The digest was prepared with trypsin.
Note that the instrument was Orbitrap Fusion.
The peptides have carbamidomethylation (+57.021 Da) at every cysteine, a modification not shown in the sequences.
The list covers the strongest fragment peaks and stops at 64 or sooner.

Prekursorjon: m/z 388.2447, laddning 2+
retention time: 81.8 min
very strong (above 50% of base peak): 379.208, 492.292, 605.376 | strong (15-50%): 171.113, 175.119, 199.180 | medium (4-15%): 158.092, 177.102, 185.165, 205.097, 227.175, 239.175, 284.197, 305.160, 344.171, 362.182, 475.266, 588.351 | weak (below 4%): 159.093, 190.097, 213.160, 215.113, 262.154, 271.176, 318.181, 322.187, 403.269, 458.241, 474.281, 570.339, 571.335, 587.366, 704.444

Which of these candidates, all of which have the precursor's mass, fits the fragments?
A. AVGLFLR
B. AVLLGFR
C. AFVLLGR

Choice B (AVLLGFR).

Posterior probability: 99%
Fragment annotation:
y(1)-17	158.092
b(2)	171.113
y(1)	175.119
int. GF-28	177.102
int. VL-28	185.165
int. LL-28	199.180
int. GF	205.097
int. VL	213.160
int. LL	227.175
b(3)	284.197
y(2)-17	305.160
int. LGF	318.181
y(2)	322.187
y(3)-17	362.182
y(3)	379.208
y(4)-18	474.281
y(4)-17	475.266
y(4)	492.292
y(5)-17	588.351
y(5)	605.376
y(6)	704.444